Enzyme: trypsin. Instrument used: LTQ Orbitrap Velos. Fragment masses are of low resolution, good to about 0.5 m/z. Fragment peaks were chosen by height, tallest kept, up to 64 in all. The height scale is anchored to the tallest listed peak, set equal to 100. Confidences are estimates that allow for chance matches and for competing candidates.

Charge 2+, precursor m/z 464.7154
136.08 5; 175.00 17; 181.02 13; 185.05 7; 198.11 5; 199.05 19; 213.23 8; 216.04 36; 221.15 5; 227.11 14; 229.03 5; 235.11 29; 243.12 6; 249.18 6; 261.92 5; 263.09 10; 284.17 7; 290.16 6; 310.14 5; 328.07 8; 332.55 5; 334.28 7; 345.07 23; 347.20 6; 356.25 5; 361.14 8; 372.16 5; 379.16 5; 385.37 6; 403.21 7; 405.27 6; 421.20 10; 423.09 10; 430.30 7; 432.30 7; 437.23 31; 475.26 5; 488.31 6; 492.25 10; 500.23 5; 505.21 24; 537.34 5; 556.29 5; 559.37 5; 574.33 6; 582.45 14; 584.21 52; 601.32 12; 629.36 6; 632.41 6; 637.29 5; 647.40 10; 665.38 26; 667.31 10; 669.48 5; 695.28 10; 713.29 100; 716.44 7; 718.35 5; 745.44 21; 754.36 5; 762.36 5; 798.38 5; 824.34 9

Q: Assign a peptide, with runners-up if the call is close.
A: SQEFFDR
Assignment confidence: high

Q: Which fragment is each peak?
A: 713.29 y5+, 584.21 y4+, 216.04 b2+, 437.23 y3+, 345.07 b3+, 199.05 b2-NH3+, 175.00 y1+, 421.20 y6++, 492.25 b4+, 695.28 y5-H2O+, 824.34 y6-NH3+, 328.07 b3-NH3+, 290.16 y2+, 754.36 b6+, 198.11 b2-H2O+